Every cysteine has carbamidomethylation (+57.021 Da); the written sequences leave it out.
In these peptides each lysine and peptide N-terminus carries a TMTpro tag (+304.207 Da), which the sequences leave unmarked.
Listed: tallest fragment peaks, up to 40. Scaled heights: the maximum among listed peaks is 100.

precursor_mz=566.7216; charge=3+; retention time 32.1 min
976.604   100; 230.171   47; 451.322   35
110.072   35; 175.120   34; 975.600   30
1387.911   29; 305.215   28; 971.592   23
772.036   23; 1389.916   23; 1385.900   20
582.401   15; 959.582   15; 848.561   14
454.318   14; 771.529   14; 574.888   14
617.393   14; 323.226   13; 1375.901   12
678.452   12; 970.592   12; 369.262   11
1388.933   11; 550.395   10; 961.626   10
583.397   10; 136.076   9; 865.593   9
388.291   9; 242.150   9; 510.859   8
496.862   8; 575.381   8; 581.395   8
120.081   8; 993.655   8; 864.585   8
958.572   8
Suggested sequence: KLGIQVK
Confidence in the match: 0.99
Mods: only the fixed ones
Elemental formula: C60[13C]21H143N13[15N]6O18
Theoretical neutral mass: 1697.1385 Da
Error: +2.6 ppm
Intensity explained: 22%
Bond coverage: 6 of 6
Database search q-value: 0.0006
Source protein: GMP synthase [glutamine-hydrolyzing] (Gmps, Q3THK7)
Organism: Mus musculus
Observed mass: 1697.143 Da
Assigned peaks:
305.22  whole tag
369.26  b1++
451.32  y1
454.32  b3++
510.86  b4++
550.40  y2
574.89  b5++
678.45  y3
848.56  y5
961.63  y6

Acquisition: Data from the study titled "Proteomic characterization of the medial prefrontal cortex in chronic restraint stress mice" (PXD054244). Origin (species): Mus musculus. Conditions of this sample: material: medial prefrontal cortex. The enzyme used for digestion was trypsin. MS/MS acquired on Orbitrap Fusion Lumos.